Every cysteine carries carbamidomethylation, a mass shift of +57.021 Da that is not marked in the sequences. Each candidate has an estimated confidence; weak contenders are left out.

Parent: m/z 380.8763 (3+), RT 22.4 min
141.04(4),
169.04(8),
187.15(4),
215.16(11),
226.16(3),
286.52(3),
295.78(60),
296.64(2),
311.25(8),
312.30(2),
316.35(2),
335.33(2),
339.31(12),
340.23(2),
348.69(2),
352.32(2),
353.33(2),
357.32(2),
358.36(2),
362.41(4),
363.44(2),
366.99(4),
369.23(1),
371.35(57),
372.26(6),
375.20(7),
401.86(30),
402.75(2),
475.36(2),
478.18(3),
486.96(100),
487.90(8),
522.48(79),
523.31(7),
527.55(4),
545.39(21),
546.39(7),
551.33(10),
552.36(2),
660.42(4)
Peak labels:
295.78	y5^2+
353.33	y6^2+ +D
401.86	y7^2+ +P
486.96	y9^2+ +GI
522.48	y10^2+ +A
169.04	b2 +PA
226.16	b3 +G
339.31	b4 +I
551.33	b6 +PD
141.04	a2
552.36	b6 isotope
Peptide call: PAGIPDGTTRR
Probability: 99%
Modifications: none; Calculated mass: 1139.6047 Da; Precursor mass error: +2.1 ppm; Cleavages seen: 6 of 10; Taxon: Bacillus subtilis; Neutral mass: 1139.607 Da; Cleavage: one end was not made by the enzyme

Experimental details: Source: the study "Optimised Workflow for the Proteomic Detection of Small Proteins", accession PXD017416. The biological source of the sample is Bacillus subtilis subsp. subtilis str. 168. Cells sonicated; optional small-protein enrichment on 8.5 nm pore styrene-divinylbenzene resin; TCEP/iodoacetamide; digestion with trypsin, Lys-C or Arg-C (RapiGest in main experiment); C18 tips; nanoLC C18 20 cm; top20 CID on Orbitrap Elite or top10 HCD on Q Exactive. Experimental condition: strain: 168 trp+; material: cells (intracellular proteins); extract: Lys-C digest; method: LTQ Orbitrap Elite, CID. Proteins were proteolysed with trypsin. Fragmentation mode: CID. Fragments were measured at unit resolution, so match them within 0.5 m/z.